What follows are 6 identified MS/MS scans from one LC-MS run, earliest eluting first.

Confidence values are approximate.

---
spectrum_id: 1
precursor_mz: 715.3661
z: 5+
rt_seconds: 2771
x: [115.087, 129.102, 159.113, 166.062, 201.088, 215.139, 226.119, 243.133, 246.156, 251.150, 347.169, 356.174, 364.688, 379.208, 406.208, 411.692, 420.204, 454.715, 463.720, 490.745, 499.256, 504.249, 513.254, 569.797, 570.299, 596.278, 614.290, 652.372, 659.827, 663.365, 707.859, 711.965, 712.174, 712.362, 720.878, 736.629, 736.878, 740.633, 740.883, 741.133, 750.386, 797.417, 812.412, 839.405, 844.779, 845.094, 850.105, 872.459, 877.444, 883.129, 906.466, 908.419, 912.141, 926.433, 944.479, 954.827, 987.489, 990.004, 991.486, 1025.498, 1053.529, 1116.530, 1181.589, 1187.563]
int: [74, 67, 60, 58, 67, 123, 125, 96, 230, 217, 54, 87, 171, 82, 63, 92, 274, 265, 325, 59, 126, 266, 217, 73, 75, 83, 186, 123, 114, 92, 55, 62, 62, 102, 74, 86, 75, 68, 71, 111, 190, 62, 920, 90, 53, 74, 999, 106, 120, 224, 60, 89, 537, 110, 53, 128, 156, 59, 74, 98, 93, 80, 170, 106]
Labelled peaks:
246.156 → y2
872.459 → y8
663.365 → y12 2+
720.878 → y13 2+
877.444 → y16 2+
990.004 → y18 2+
750.386 → y20 3+
812.412 → y21 3+
850.105 → y22 3+
883.129 → y23 3+
912.141 → y24 3+
954.827 → y25 3+
614.290 → b6
356.174 → b7 2+
839.405 → b8
420.204 → b8 2+
926.433 → b9
463.720 → b9 2+
1025.498 → b10
513.254 → b10 2+
569.797 → b11 2+
596.278 → b6-H2O
347.169 → b7-H2O 2+
411.692 → b8-NH3 2+
908.419 → b9-H2O
454.715 → b9-H2O 2+
504.249 → b10-H2O 2+
711.965 → prec-NH3 5+
201.088 → internal-AE
226.119 → internal-PQ
570.299 → b11 2+ isotope
Interpretation: KSHSSSPQSVLWNRPQPSEDRLPSQQGLAEAR (highly likely)
Precursor error: +1.7 ppm | Residues whose order the peaks leave open: K1-S6, N13-R14, P15-Q16, P17-E19, R21-S24, Q25-E30, A31-R32

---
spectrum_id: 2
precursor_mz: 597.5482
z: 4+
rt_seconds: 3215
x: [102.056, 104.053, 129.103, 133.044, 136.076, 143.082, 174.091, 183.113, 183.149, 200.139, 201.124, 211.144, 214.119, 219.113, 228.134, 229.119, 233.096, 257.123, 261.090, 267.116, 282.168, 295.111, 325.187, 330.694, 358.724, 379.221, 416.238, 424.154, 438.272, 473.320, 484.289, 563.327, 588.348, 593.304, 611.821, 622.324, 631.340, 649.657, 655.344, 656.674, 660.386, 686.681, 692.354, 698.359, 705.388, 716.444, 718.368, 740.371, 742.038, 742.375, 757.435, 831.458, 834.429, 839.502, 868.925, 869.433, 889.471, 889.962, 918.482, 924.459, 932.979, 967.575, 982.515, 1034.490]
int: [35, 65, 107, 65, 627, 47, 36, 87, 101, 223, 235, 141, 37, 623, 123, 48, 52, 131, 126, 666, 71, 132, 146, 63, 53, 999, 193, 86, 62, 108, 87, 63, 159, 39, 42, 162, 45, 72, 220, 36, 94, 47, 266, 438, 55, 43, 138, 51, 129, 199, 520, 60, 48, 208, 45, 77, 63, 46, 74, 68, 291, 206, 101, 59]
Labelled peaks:
473.320 → y4
588.348 → y5
716.444 → y6
358.724 → y6 2+
416.238 → y7 2+
611.821 → y10 2+
889.471 → y15 2+
593.304 → y15 3+
932.979 → y16 2+
622.324 → y16 3+
982.515 → y17 2+
655.344 → y17 3+
698.359 → y18 3+
742.038 → y19 3+
295.111 → b2
424.154 → b3
129.103 → y1-H2O
200.139 → y3-NH3 2+
924.459 → y16-NH3 2+
267.116 → a2
201.124 → internal-EV-CO
228.134 → internal-NL
229.119 → internal-EV
233.096 → internal-ME-CO
261.090 → internal-ME
102.056 → imm. E
104.053 → imm. M
136.076 → imm. Y
742.375 → y19 3+ isotope
Interpretation: YMEVSGNLRDLYDDKDGLRK (almost certain)
Precursor error: +2.1 ppm | Residues whose order the peaks leave open: G6-D10, L11-D13, G17-K20

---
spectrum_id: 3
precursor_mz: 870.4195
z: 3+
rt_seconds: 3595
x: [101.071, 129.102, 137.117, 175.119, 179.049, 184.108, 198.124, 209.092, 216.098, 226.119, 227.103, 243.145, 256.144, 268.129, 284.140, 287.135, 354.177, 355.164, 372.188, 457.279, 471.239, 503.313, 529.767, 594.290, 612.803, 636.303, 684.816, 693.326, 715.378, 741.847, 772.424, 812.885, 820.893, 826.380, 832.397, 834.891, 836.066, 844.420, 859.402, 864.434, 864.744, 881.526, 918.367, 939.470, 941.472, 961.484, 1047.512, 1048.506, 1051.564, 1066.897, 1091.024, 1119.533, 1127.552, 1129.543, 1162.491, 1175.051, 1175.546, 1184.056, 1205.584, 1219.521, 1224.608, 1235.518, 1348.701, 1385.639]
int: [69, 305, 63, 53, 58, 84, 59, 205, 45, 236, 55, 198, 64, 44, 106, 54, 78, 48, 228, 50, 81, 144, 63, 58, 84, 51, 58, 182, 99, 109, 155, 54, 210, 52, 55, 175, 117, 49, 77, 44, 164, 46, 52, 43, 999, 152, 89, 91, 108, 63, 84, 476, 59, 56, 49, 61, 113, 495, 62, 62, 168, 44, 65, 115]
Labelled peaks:
175.119 → y1
715.378 → y5
844.420 → y6
941.472 → y7
471.239 → y7 2+
1127.552 → y8
1224.608 → y9
612.803 → y9 2+
961.484 → y16 2+
1047.512 → y18 2+
1091.024 → y19 2+
1119.533 → y20 2+
1184.056 → y21 2+
243.145 → b2
372.188 → b3
287.135 → b6 2+
636.303 → b13 2+
1385.639 → b14
693.326 → b14 2+
741.847 → b15 2+
834.891 → b16 2+
1175.051 → y21-H2O 2+
1175.546 → y21-NH3 2+
226.119 → b2-NH3
354.177 → b3-H2O
355.164 → b3-NH3
684.816 → b14-NH3 2+
826.380 → b16-NH3 2+
864.744 → prec-NH3 3+
209.092 → internal-PE-H2O
227.103 → internal-PE
256.144 → internal-PW-CO
284.140 → internal-PW
Interpretation: NKEGSGDGGRAELNPWPEYIYTR (almost certain)
Precursor error: +2.3 ppm | Residues whose order the peaks leave open: N1-K2, G8-L13, Y19-T22

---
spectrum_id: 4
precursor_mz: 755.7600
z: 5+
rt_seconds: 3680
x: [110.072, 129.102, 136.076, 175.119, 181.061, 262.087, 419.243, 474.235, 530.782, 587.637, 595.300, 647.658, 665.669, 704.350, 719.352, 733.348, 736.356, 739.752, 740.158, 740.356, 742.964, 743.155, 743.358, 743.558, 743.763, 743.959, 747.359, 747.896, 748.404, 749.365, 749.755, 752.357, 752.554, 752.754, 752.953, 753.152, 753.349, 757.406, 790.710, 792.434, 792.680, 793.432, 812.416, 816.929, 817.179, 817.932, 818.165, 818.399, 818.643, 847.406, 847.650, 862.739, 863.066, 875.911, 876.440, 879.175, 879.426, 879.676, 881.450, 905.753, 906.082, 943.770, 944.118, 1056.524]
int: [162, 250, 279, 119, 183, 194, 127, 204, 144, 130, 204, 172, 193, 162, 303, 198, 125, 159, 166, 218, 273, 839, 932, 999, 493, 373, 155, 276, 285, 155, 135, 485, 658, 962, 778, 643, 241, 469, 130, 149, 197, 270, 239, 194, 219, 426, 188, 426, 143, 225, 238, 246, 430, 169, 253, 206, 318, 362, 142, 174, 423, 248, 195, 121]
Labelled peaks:
175.119 → y1
419.243 → y3
747.896 → y12 2+
812.416 → y13 2+
587.637 → y14 3+
665.669 → y16 3+
790.710 → y19 3+
862.739 → y21 3+
905.753 → y22 3+
262.087 → b2
704.350 → b6
474.235 → b8 2+
530.782 → b9 2+
595.300 → b10 2+
742.964 → prec-CH4SO 5+
752.357 → prec-NH3 5+
110.072 → imm. H
136.076 → imm. Y
748.404 → y12 2+ isotope
752.554 → prec-NH3 5+ isotope
752.754 → prec-NH3 5+ 2nd isotope
752.953 → prec-NH3 5+ 3rd isotope
906.082 → y22 3+ isotope
Interpretation: NM[Oxidation]KDAKDKLESEMEDAYHEHQANLLRQDLMR (highly likely)
Precursor error: +2.0 ppm | Residues whose order the peaks leave open: N1-M2, K3-K6, D7-K8, S11-E12, M13-D15, A16-Y17, H20-D28, L29-M30

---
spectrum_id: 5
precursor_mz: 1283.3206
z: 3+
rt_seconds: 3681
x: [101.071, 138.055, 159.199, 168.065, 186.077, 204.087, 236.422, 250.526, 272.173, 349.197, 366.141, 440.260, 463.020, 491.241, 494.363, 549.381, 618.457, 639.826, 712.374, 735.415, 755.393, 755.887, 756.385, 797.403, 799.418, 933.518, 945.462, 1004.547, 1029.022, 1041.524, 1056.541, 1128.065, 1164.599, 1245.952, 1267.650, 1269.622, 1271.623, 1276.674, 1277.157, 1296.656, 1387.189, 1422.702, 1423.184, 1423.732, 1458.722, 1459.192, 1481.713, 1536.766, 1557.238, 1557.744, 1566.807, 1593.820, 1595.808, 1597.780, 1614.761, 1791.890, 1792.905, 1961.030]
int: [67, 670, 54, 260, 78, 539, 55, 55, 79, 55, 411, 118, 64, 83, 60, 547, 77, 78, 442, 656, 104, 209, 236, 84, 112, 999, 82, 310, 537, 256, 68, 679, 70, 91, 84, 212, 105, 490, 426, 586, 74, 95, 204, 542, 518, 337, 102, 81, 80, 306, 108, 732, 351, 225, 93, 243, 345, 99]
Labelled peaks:
272.173 → y2
440.260 → y4
735.415 → y7
933.518 → y9
1004.547 → y10
1423.732 → y15
712.374 → y15 2+
755.887 → y16 2+
1597.780 → y17
799.418 → y17 2+
1029.022 → y21 2+
1128.065 → y23 2+
756.385 → b7
1041.524 → b9
1296.656 → b12
1593.820 → b15
797.403 → b15 2+
1791.890 → b17
1422.702 → b28 2+
1557.238 → b31 2+
1267.650 → y26-H2O 2+
639.826 → b12-H2O 2+
101.071 → imm. Q
1792.905 → b17 isotope
Interpretation: DLQQSIAREPSAPSIPTPAYQSSPAGGHAPTPPTPAPR (highly likely)
Precursor error: +2.9 ppm | Residues whose order the peaks leave open: D1-A7, R8-E9, P10-A12, P13-I15, P16-T17, P18-Q21, P24-H28, P30-T31, P32-T34, P35-A36, P37-R38

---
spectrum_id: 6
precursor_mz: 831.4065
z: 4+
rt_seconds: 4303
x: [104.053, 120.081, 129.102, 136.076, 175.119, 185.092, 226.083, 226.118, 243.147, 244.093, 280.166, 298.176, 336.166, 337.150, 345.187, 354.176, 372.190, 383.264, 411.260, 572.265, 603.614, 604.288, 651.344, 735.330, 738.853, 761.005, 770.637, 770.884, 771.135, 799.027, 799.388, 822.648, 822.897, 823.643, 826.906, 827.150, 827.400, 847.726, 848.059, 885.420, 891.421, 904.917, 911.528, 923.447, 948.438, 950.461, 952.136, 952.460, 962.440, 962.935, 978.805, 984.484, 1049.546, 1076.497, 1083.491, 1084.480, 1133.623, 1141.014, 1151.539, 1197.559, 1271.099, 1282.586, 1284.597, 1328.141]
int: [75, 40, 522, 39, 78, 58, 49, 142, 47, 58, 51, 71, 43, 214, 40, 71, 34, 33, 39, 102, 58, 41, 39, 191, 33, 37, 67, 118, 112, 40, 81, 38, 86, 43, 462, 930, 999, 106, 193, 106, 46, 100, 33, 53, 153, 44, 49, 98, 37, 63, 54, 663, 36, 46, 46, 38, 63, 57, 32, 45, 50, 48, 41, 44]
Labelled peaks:
175.119 → y1
345.187 → y6 2+
904.917 → y16 2+
603.614 → y16 3+
962.440 → y17 2+
1083.491 → y19 2+
1141.014 → y20 2+
761.005 → y20 3+
1197.559 → y21 2+
1271.099 → y22 2+
847.726 → y22 3+
885.420 → y23 3+
952.136 → y25 3+
984.484 → y26 3+
770.637 → y27 4+
244.093 → b2
372.190 → b3
226.083 → b2-H2O
354.176 → b3-H2O
226.118 → b4-H2O 2+
651.344 → b6-H2O
826.906 → prec-H2O 4+
827.150 → prec-NH3 4+
185.092 → internal-PS
243.147 → internal-NK
280.166 → internal-PSI-H2O
298.176 → internal-PSI
411.260 → internal-PSII
120.081 → imm. F
770.884 → y27 4+ isotope
771.135 → y27 4+ 2nd isotope
827.400 → prec-NH3 4+ isotope
848.059 → y22 3+ isotope
962.935 → y17 2+ isotope
Interpretation: ENKPSIIFIDEIDSLC[Carbamidomethyl]GSRSENESEAARR (highly likely)
Precursor error: +2.2 ppm | Residues whose order the peaks leave open: E1-N2, S5-I6, E11-I12, S14-E23, S24-R28

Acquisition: Sample species: Homo sapiens. Conditions of this sample: extract: whole proteome; method: triplex SILAC (light/medium/heavy), basic reversed-phase fractionation, Q Exactive; silac mix: light DMSO, medium lenalidomide 1 uM, heavy lenalidomide 10 uM; fraction: 07. Protease for the digest: trypsin. The fragmentation method was HCD.